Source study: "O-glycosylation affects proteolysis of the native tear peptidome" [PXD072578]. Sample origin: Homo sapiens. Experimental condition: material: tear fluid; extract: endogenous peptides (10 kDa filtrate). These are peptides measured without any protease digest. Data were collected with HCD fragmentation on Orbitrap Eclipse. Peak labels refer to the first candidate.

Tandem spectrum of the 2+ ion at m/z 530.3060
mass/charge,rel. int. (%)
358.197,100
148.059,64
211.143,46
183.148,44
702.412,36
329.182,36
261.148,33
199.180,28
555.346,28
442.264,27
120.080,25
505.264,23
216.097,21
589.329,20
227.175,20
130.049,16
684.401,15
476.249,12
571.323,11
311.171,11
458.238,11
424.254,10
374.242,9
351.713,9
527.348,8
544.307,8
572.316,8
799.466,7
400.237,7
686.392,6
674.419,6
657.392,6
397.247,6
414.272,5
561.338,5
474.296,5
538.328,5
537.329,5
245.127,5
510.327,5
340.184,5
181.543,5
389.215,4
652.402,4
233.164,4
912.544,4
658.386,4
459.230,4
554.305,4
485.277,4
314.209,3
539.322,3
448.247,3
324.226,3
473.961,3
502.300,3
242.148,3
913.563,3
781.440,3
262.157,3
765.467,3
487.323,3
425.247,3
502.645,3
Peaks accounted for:
- imm(F), 120.080
- y1-H2O, 130.049
- y1, 148.059
- int PL-CO, 183.148
- a2, 199.180
- int PL, 211.143
- int SQ, 216.097
- b2, 227.175
- int QL, 242.148
- int FP, 245.127
- y2, 261.148
- int LSQ-H2O, 311.171
- b3, 314.209
- int LSQ, 329.182
- y3-H2O, 340.184
- y3, 358.197
- int QLF, 389.215
- b4-H2O, 424.254
- b4, 442.264
- int SQLF, 476.249
- y4, 505.264
- a5, 527.348
- b5-H2O, 537.329
- b5-NH3, 538.328
- b5, 555.346
- a6, 674.419
- b6-H2O, 684.401
- b6, 702.412
- b7, 799.466
- b8, 912.544
Potential peptides:
* ILSQLFPLE	very high, 99%
Modifications: none
Molecular formula: C51H82N10O14
Calculated monoisotopic mass: 1058.6012 Da
Error: -3.5 ppm
Intensity explained: 78%
Organism: Homo sapiens
Precursor neutral mass: 1058.597 Da